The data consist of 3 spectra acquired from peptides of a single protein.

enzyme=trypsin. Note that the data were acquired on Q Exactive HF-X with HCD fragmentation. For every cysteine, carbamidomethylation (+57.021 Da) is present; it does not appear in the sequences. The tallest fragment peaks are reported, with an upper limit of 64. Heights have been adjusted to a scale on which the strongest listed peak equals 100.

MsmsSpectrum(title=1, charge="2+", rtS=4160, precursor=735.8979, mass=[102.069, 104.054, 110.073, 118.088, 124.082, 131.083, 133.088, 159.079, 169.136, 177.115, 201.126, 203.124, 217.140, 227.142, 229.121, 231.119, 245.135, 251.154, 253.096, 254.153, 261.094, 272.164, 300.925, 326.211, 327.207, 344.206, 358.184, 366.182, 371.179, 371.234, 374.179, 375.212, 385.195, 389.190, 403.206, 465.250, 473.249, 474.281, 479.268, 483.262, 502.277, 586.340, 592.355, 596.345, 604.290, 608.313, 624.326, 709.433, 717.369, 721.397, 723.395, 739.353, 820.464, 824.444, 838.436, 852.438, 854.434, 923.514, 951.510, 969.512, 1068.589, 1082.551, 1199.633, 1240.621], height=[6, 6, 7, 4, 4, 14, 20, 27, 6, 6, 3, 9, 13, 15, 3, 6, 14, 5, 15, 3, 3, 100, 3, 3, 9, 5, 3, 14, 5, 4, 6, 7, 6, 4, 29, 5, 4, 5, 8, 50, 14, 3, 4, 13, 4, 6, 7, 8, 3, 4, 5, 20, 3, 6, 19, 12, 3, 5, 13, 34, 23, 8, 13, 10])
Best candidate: SALMVMELIHDLV
Reliability: secure
Labelled peaks: 118.09 -> y1, 483.26 -> y4, 596.35 -> y5, 709.43 -> y6, 969.51 -> y8, 1068.59 -> y9, 1199.63 -> y10, 159.08 -> b2, 272.16 -> b3, 403.21 -> b4, 502.28 -> b5, 1240.62 -> b11, 465.25 -> y4-18, 820.46 -> y7-18, 951.51 -> y8-18, 254.15 -> b3-18, 385.20 -> b4-18, 131.08 -> a2, 375.21 -> a4, 474.28 -> a5, 201.13 -> int(DL-28), 203.12 -> int(MV-28), 217.14 -> int(LM-28), 229.12 -> int(DL), 231.12 -> int(MV), 245.14 -> int(LM), 251.15 -> int(IH), 253.10 -> int(HD), 261.09 -> int(ME), 344.21 -> int(LMV), 366.18 -> int(IHD), 374.18 -> int(MEL), 473.25 -> int(VMEL), 479.27 -> int(LIHD), 104.05 -> imm. M, 110.07 -> imm. H

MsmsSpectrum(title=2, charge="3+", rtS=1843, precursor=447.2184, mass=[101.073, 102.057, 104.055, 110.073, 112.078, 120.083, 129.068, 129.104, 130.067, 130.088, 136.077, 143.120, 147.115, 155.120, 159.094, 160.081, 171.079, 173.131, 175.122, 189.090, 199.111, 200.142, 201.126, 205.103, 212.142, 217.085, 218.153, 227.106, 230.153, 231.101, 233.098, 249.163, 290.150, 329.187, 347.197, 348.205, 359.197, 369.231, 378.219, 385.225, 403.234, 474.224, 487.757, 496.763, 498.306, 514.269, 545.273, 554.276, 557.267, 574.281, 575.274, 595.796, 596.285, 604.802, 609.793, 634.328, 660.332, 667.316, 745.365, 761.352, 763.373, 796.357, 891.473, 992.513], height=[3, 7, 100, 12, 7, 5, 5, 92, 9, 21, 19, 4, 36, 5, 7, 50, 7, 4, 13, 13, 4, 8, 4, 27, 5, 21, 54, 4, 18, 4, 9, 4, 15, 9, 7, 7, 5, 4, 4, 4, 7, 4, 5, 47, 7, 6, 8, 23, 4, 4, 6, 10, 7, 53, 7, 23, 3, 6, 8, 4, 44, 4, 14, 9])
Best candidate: MTDTKEWTEAK
Reliability: secure
Labelled peaks: 147.12 -> y1, 218.15 -> y2, 347.20 -> y3, 634.33 -> y5, 763.37 -> y6, 891.47 -> y7, 992.51 -> y8, 496.76 -> y8^2+, 554.28 -> y9^2+, 604.80 -> y10^2+, 233.10 -> b2, 129.10 -> y1-18, 130.09 -> y1-17, 200.14 -> y2-18, 201.13 -> y2-17, 329.19 -> y3-18, 745.37 -> y6-18, 487.76 -> y8-18^2+, 545.27 -> y9-18^2+, 595.80 -> y10-18^2+, 596.29 -> y10-17^2+, 205.10 -> a2, 189.09 -> int(TD-28), 212.14 -> int(TK-18), 217.09 -> int(TD), 230.15 -> int(TK), 231.10 -> int(TE), 359.20 -> int(TKE), 474.22 -> int(DTKE), 102.06 -> imm. E, 104.06 -> imm. M, 159.09 -> imm. W

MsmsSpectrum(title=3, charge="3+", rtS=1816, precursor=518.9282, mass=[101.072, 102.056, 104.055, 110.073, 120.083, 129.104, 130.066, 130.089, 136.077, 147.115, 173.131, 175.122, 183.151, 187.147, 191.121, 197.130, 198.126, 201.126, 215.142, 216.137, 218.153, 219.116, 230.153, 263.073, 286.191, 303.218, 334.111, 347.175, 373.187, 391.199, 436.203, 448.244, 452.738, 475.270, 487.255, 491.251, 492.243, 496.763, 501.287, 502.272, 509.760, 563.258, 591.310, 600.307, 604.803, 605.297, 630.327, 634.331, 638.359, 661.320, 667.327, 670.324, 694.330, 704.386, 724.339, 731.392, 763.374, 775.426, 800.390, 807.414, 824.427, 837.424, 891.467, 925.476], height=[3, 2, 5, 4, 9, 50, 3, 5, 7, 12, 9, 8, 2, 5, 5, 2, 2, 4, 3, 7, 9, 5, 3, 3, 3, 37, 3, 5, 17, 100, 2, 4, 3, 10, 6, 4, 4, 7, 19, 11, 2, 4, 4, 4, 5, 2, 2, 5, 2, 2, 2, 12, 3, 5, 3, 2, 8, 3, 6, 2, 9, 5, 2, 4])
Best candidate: SKMTDTKEWTEAK
Reliability: secure
Labelled peaks: 147.12 -> y1, 218.15 -> y2, 448.24 -> y4, 634.33 -> y5, 763.37 -> y6, 891.47 -> y7, 496.76 -> y8^2+, 604.80 -> y10^2+, 670.32 -> y11^2+, 216.14 -> b2, 563.26 -> b5, 129.10 -> y1-18, 130.09 -> y1-17, 201.13 -> y2-17, 373.19 -> y6-18^2+, 661.32 -> y11-18^2+, 198.13 -> b2-18, 102.06 -> imm. E, 104.06 -> imm. M

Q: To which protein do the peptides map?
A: 5'-methylthioadenosine/S-adenosylhomocysteine nucleosidase (mtnN, A0A2R8A188, Carnobacterium divergens).

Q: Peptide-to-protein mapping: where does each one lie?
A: SKMTDTKEWTEAK (18-30), MTDTKEWTEAK (20-30), SALMVMELIHDLV (218-230).

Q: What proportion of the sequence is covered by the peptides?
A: That is 26 of 230 residues, so 11%.